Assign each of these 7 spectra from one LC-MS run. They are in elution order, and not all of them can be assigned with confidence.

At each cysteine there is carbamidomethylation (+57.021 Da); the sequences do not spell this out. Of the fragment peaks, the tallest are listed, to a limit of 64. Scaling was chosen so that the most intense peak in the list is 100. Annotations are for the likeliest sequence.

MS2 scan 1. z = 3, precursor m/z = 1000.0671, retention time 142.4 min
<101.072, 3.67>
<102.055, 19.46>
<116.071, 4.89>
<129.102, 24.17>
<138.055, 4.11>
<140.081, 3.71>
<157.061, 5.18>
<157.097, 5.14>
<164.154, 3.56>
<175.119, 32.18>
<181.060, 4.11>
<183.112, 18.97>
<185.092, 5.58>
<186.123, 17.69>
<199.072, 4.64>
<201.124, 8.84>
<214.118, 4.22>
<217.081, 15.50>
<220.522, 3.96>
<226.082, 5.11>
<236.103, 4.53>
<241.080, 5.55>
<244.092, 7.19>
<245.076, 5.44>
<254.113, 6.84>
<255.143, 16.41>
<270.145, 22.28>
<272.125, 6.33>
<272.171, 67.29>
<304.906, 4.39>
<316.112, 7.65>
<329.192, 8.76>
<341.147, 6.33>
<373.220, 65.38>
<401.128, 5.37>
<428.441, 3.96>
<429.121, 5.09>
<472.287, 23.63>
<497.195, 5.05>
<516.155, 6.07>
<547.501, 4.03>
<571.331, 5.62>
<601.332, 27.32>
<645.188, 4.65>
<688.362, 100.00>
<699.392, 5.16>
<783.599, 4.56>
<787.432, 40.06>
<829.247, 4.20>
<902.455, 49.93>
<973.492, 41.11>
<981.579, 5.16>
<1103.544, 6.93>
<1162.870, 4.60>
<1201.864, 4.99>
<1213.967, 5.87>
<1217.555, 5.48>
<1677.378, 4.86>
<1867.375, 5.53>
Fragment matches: 175.119 is y1 +R, 272.171 is y2 +P, 373.220 is y3 +T, 472.287 is y4 +V, 601.332 is y5 +E, 688.362 is y6 +S, 787.432 is y7 +V, 902.455 is y8 +D, 973.492 is y9 +A, 1217.555 is y11 +DE, 201.124 is b2 +VT, 255.143 is y2-NH3, 183.112 is b2-H2O, 270.145 is b3-H3PO4, 157.097 is int. PS-CO, 185.092 is int. PS, 199.072 is int. SE-H2O, 217.081 is int. SE, 245.076 is int. DE, 254.113 is int. PSS-H2O, 272.125 is int. PSS, 316.112 is int. DEA, 102.055 is imm. E
ID: VTS(ph)PSSSSSSSSSDSESDDEADVSEVTPR (very low, 25%) or VTSPSSSSSSSSSDSES(ph)DDEADVSEVTPR (very low, 10%) or VTSPSS(ph)SSSSSSSDSESDDEADVSEVTPR (very low, 5%) or VTSPSSS(ph)SSSSSSDSESDDEADVSEVTPR (very low, 5%)
The site of the modification is ambiguous.

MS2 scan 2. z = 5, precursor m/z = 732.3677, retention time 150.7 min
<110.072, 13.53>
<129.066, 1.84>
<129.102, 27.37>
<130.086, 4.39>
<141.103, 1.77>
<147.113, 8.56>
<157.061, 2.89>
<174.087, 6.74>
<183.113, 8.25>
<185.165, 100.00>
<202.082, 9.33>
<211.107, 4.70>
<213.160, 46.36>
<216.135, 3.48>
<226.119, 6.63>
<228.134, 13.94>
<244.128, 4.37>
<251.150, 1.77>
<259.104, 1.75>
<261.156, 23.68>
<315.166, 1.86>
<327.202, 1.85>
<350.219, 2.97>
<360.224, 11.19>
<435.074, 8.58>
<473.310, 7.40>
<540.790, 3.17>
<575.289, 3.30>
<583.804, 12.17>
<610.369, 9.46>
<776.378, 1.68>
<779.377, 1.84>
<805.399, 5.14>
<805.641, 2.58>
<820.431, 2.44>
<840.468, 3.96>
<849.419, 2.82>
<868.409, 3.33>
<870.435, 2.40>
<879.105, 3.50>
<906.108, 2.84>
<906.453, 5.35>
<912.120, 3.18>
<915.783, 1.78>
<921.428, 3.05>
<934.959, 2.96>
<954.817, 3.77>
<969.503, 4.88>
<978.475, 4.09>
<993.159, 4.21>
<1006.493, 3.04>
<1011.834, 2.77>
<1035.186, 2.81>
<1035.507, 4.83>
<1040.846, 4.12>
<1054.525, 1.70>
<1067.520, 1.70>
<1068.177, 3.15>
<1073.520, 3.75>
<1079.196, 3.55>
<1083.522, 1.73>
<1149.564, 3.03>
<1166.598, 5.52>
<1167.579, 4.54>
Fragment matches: 147.113 is y1 +K, 261.156 is y2 +N, 360.224 is y3 +V, 473.310 is y4 +L, 610.369 is y5 +H, 840.468 is y7 +MV, 969.503 is y8 +E, 1073.520 is y30³⁺, 213.160 is b2 +LV, 1054.525 is b21²⁺, 129.102 is y1-H2O, 130.086 is y1-NH3, 244.128 is y2-NH3, 1166.598 is y10-H3PO4, 583.804 is y10-H3PO4²⁺, 185.165 is a2, 129.066 is int. GA, 174.087 is int. NS-CO, 202.082 is int. NS, 216.135 is int. SK, 228.134 is int. IN, 251.150 is int. HL, 259.104 is int. NSG, 315.166 is int. INS, 327.202 is int. VIN, 350.219 is int. VHL, 110.072 is imm. H
ID: LVINSGNGAVEDRKPSGLNGEASKS(ph)QEMVHLVNK (moderate, 80%)

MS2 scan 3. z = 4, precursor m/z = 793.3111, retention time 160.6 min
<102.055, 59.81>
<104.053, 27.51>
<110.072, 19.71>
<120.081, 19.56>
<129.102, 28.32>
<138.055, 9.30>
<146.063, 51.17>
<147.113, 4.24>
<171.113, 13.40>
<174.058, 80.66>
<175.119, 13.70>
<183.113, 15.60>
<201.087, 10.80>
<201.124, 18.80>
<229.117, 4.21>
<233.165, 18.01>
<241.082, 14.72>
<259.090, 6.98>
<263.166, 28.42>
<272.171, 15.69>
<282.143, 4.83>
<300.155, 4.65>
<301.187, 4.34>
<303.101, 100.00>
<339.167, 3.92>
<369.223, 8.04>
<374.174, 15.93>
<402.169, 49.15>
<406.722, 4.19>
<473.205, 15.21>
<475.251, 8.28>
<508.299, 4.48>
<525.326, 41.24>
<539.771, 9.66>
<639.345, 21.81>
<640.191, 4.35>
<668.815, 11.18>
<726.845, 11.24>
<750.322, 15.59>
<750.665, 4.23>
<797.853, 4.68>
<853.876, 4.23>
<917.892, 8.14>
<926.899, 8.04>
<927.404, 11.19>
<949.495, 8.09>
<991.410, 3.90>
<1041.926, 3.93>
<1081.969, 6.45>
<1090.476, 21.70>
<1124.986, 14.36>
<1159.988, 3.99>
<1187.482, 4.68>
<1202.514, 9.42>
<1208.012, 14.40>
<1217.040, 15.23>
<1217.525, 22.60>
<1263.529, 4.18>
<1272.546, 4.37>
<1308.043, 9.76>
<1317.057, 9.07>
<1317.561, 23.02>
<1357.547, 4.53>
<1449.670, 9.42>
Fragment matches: 175.119 is y1 +R, 272.171 is y2 +P, 525.326 is y4 +PR, 263.166 is y4²⁺, 406.722 is y7²⁺ +SAE, 949.495 is y8 +H, 475.251 is y8²⁺, 539.771 is y9²⁺ +E, 668.815 is y11²⁺ +EE, 797.853 is y13²⁺ +EE, 926.899 is y15²⁺ +EE, 1090.476 is y18²⁺ +PTE, 508.299 is y4-NH3, 917.892 is y15-H2O²⁺, 1124.986 is y19-H3PO4²⁺, 282.143 is int. EVA-H2O, 300.155 is int. EVA, 102.055 is imm. E, 104.053 is imm. M, 110.072 is imm. H, 927.404 is y15²⁺ 13C
ID: MEVAEPS(ph)S(ph)PTEEEEEEEEHSAEPRPR (high, 95%)
Modifications: phosphorylation on S7 and phosphorylation on S8
Precursor mass error: +1.4 ppm
Share of listed intensity explained: 32%
Order taken from the database: M1-S8, P9-E11, S20-E22, P23-R24

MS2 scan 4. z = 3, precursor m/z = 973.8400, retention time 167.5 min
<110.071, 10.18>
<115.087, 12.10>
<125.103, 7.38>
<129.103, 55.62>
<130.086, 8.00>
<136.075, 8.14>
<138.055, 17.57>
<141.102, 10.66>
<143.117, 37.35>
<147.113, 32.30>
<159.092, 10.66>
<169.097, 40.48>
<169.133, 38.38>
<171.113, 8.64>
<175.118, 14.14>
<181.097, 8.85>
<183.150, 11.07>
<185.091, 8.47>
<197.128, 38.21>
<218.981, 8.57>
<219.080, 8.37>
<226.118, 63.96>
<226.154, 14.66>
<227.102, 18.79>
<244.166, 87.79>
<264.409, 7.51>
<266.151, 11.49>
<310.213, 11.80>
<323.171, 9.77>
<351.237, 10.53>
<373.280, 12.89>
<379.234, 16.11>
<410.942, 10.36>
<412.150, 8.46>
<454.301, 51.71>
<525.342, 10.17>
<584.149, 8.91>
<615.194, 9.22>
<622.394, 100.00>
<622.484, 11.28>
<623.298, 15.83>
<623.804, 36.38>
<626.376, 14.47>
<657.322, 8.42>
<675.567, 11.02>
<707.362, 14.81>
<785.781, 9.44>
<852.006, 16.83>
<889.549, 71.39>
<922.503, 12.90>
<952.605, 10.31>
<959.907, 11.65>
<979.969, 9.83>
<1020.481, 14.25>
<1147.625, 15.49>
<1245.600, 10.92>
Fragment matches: 147.113 is y1 +K, 244.166 is y2 +P, 454.301 is y4 +PL, 525.342 is y5 +A, 622.394 is y6 +P, 889.549 is y9 +PAV, 1147.625 is y11 +EE, 171.113 is b2 +AV, 1020.481 is b9, 1245.600 is b11 +PQ, 623.298 is b11²⁺, 129.103 is y1-H2O, 130.086 is y1-NH3, 226.154 is y2-H2O, 922.503 is b9-H3PO4, 143.117 is a2, 141.102 is int. AP-CO, 169.097 is int. AP, 169.133 is int. PV-CO, 197.128 is int. PV, 219.080 is int. AM(ox), 226.118 is int. PQ, 227.102 is int. PE, 266.151 is int. PAP, 310.213 is int. PVI, 323.171 is int. PQP, 379.234 is int. PAPL, 657.322 is int. PVIAM(ox)E
ID: AVTKRS(ph)PEAPQPVIAM(ox)EEPAVPAPLPK (moderate, 75%) or AVT(ph)KRSPEAPQPVIAM(ox)EEPAVPAPLPK (very low, 10%)
The site of the modification is ambiguous.

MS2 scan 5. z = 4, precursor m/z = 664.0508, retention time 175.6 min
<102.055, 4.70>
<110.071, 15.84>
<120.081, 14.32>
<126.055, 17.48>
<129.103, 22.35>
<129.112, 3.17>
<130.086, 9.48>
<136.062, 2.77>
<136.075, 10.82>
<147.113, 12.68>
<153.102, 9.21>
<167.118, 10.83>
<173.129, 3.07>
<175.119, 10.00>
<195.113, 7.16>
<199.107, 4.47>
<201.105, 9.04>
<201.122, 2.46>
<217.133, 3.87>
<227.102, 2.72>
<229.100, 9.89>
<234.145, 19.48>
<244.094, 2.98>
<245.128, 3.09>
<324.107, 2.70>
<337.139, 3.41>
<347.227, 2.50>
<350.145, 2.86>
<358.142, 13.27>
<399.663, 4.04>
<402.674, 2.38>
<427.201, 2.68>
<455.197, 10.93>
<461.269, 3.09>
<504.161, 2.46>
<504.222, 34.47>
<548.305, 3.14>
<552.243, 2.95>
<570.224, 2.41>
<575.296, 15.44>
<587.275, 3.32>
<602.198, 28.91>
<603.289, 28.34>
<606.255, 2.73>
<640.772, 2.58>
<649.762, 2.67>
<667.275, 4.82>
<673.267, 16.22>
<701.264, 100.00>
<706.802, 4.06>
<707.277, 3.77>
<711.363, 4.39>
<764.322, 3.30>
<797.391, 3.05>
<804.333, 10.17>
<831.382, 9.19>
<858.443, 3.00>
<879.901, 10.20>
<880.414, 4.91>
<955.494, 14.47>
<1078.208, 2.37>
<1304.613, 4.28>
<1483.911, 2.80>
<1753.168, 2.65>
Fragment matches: 147.113 is y1 +K, 234.145 is y2 +S, 347.227 is y3 +I, 461.269 is y4 +N, 548.305 is y5 +S, 711.363 is y6 +Y, 858.443 is y7 +F, 955.494 is y8 +P, 1304.613 is y11 +PDH, 831.382 is y14²⁺ +PME, 879.901 is y15²⁺ +P, 324.107 is b2 +RS(ph), 602.198 is b4 +YD, 701.264 is b5 +V, 399.663 is b6²⁺ +P, 129.103 is y1-H2O, 130.086 is y1-NH3, 504.222 is b4-H3PO4, 603.289 is b5-H3PO4, 797.391 is b7-H3PO4, 129.112 is a1, 673.267 is a5, 167.118 is int. PP-CO, 173.129 is int. IS-CO, 195.113 is int. PP, 199.107 is int. EP-CO, 201.105 is int. PM-CO, 201.122 is int. IS, 217.133 is int. PF-CO, 227.102 is int. EP, 229.100 is int. PM, 245.128 is int. PF, 350.145 is int. PDH, 358.142 is int. PME, 455.197 is int. PPME, 570.224 is int. PMEPD, 667.275 is int. PPMEPD, 707.277 is int. PMEPDH, 102.055 is imm. E, 110.071 is imm. H, 120.081 is imm. F, 136.075 is imm. Y
ID: RS(ph)YDVPPPPMEPDHPFYSNISK (very high, 99%)
Modifications: phosphorylation on S2
Precursor mass error: +0.8 ppm
Share of listed intensity explained: 81%
Order taken from the database: R1-S2, Y3-D4, P9-E11, P12-H14

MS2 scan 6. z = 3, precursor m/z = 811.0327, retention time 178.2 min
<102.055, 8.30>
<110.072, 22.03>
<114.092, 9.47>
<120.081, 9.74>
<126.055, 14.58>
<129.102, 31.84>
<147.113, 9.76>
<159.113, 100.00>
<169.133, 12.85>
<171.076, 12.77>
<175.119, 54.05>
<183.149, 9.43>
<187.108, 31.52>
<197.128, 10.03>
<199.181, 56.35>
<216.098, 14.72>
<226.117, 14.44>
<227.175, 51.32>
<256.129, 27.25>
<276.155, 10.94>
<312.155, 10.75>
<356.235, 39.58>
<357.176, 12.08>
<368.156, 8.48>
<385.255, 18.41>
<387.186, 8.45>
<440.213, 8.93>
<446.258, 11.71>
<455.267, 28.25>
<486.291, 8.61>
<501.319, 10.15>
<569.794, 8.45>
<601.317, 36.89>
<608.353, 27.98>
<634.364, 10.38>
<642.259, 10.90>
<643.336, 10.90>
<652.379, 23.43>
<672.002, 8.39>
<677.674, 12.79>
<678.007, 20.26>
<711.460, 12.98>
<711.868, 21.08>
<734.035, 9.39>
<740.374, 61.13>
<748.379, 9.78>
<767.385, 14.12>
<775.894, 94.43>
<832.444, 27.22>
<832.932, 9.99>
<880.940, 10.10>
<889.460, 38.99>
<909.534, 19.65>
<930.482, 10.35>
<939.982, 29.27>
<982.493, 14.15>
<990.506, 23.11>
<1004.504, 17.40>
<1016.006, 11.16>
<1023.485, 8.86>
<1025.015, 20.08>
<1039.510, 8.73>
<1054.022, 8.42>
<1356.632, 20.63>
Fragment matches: 175.119 is y1 +R, 501.319 is y4 +GLR, 711.460 is y6 +PL, 356.235 is y6²⁺, 187.108 is b2 +SV, 909.534 is y8-H3PO4, 455.267 is y8-H3PO4²⁺, 643.336 is y11-H3PO4²⁺, 711.868 is y12-H3PO4²⁺, 740.374 is y13-H3PO4²⁺, 775.894 is y14-H3PO4²⁺, 832.444 is y15-H3PO4²⁺, 889.460 is y16-H3PO4²⁺, 939.982 is y17-H3PO4²⁺, 990.506 is y18-H3PO4²⁺, 256.129 is b3-H3PO4, 357.176 is b4-H3PO4, 159.113 is a2, 216.098 is int. TN, 102.055 is imm. E, 110.072 is imm. H, 120.081 is imm. F
ID: SVS(ph)TTNIAGHFNDES(ph)PLGLRR (high, 95%)
Modifications: phosphorylation on S3 and phosphorylation on S15
Precursor mass error: +1.3 ppm
Share of listed intensity explained: 52%
Order taken from the database: S1-V2, S3-S15, P16-L17, G18-R20

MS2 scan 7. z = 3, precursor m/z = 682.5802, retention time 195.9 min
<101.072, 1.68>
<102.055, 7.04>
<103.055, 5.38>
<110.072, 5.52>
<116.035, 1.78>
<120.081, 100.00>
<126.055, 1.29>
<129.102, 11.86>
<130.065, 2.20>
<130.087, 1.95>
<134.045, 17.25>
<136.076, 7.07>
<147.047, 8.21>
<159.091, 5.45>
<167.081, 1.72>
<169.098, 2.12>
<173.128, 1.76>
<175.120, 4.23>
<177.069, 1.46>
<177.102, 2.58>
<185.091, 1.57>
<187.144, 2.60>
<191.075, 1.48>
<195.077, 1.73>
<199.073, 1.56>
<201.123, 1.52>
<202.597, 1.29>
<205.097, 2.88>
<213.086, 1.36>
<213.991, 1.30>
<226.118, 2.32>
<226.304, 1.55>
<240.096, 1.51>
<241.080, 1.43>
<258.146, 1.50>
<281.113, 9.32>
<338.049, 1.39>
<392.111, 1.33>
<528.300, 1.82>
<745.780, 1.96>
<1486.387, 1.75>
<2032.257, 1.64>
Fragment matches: 134.045 is y1 +D, 281.113 is y2 +F, 258.146 is b2 +KE, 116.035 is y1-H2O, 185.091 is b3-H2O²⁺, 177.102 is int. GF-CO, 205.097 is int. GF, 102.055 is imm. E, 120.081 is imm. F
ID: KEESEES(ph)DDDM(ox)GFGLFD (very low, 35%) or KEES(ph)EESDDDM(ox)GFGLFD (very low, 25%)
The site of the modification is ambiguous.

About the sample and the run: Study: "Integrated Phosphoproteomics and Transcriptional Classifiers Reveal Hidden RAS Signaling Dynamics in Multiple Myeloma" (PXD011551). The sample was obtained from Homo sapiens. Sample conditions: health: multiple myeloma; strain: MM.1S; extract: phosphopeptide enrichment (Fe3+-IMAC). Enzyme: trypsin. Fragmentation: HCD; instrument: Q Exactive Plus.